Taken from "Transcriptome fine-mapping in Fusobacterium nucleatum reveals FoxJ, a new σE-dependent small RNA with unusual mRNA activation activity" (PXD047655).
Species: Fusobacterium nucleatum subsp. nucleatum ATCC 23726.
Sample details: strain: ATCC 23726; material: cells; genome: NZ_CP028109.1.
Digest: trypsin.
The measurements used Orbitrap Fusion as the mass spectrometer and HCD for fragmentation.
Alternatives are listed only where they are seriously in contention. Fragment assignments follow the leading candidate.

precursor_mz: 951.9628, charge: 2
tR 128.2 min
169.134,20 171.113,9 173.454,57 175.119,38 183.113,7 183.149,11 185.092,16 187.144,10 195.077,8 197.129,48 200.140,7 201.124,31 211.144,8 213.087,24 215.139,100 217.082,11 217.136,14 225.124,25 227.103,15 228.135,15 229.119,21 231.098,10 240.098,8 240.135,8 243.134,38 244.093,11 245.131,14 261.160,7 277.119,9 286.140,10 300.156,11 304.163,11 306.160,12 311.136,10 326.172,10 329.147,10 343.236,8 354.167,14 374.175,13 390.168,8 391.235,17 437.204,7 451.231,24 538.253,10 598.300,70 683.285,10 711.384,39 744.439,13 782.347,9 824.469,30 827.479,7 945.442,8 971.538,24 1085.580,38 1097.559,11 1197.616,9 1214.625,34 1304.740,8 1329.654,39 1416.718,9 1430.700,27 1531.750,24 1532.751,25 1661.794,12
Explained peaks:
* 175.119 = y1
* 304.163 = y2
* 451.231 = y3
* 598.300 = y4
* 711.384 = y5
* 824.469 = y6
* 971.538 = y7
* 1085.580 = y8
* 1214.625 = y9
* 1329.654 = y10
* 1430.700 = y11
* 1531.750 = y12
* 243.134 = b2
* 225.124 = b2-H2O
* 354.167 = b3-H2O
* 215.139 = a2
* 213.087 = int(ET-H2O)
* 217.082 = int(TD)
* 231.098 = int(ET)
* 244.093 = int(EN)
* 261.160 = int(FL)
* 277.119 = int(FE)
* 1532.751 = y12 M+1
Suggested sequence: EIETTDENFLIFFER (confidence 0.99)
Modifications: none
Chemical formula: C87H127N19O29
Error: +3.3 ppm
Matched intensity: 55%
Backbone bonds with an ion: 13 of 14
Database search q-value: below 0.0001
Residues whose order the peaks leave open: E1-I2